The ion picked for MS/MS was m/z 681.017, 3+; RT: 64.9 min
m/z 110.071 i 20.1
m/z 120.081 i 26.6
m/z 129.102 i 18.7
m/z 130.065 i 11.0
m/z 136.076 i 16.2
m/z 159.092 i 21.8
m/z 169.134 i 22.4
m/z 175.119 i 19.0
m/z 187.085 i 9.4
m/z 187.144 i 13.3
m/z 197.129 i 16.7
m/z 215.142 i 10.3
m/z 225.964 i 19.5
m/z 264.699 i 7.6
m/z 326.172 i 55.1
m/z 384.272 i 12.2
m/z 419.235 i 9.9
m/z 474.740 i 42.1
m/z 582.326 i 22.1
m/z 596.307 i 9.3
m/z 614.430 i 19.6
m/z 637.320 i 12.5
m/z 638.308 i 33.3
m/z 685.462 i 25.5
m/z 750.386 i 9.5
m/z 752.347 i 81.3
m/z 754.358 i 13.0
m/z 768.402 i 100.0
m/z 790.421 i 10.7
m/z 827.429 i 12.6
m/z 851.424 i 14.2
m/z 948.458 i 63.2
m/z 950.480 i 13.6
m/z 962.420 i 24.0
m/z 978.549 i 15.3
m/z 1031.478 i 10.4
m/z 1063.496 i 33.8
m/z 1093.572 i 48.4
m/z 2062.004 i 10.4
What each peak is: immonium Y at 136.076, immonium W at 159.092, internal PV-CO at 169.134, y1+ at 175.119, internal PV at 197.129, internal PLD at 326.172, y8++ at 474.740, b6+ at 582.326, y11++ at 637.320, y5+ at 638.308, b7-H2O+ at 750.386, y6+ at 752.347, b7+ at 768.402, y7+ at 851.424, y8+ at 948.458, b9+ at 978.549, y9+ at 1063.496, b10+ at 1093.572
Candidates, best first:
- KGPADIWPLDPVNGGWYR, probability 90%
Mods: none
Calculated monoisotopic mass: 2040.0217 Da
Observed mass: 2040.029 Da

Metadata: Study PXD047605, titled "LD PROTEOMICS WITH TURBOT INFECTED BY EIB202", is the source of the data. The sample derives from Scophthalmus maximus. The sample: material: liver lipid droplets; time: 48 hours post-injection; treatment: PBS injection (control). The sample was digested using trypsin. The measurements used Q Exactive HF as the mass spectrometer and HCD for fragmentation.